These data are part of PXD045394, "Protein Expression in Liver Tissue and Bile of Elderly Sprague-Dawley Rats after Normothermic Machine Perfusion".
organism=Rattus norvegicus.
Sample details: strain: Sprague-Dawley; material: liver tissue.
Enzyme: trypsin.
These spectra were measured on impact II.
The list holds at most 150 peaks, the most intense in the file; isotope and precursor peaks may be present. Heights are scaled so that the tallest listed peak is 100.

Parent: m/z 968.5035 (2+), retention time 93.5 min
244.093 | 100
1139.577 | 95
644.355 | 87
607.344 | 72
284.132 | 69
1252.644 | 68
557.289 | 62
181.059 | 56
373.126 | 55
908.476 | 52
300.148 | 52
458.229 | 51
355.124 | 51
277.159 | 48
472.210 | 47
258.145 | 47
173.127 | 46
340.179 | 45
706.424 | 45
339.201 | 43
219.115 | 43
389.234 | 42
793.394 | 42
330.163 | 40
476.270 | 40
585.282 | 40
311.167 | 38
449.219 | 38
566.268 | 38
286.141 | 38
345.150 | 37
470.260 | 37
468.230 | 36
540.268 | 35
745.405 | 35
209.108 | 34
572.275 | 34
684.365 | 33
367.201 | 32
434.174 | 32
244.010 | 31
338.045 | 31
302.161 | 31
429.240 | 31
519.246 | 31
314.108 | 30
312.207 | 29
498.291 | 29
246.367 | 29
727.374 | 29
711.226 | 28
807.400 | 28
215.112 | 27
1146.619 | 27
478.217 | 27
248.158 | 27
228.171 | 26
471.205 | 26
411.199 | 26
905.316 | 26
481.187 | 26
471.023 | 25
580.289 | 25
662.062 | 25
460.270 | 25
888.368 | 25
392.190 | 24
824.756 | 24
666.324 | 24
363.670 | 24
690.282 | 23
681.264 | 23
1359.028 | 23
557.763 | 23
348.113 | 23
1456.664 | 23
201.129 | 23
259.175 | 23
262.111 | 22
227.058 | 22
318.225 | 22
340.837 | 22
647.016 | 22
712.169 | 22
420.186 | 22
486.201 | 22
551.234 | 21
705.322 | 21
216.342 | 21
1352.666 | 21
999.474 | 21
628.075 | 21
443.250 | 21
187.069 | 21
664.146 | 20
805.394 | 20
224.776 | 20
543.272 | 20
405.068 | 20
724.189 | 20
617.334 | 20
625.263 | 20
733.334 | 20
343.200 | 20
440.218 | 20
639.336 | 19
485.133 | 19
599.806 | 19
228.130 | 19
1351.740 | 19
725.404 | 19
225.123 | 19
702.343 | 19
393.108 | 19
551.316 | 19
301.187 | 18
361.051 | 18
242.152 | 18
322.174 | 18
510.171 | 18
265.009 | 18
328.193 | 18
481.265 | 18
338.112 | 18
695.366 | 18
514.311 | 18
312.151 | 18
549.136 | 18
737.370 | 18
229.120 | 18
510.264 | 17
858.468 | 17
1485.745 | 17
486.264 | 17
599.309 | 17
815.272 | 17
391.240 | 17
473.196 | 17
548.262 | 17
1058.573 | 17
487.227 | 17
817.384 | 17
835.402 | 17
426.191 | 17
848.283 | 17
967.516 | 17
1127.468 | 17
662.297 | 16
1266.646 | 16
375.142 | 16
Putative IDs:
#1 LN[Deamidated]AGEVVIGDGGFVFALEK, fair
Precursor neutral mass: 1934.992 Da
Fragment annotation: 229.120 b2, 258.145 y2-18, 300.148 b3, 389.234 y3, 443.250 y4-17, 460.270 y4, 557.289 a6, 585.282 b6, 607.344 y5, 684.365 b7, 706.424 y6, 1139.577 y11, 1252.644 y12, 1351.740 y13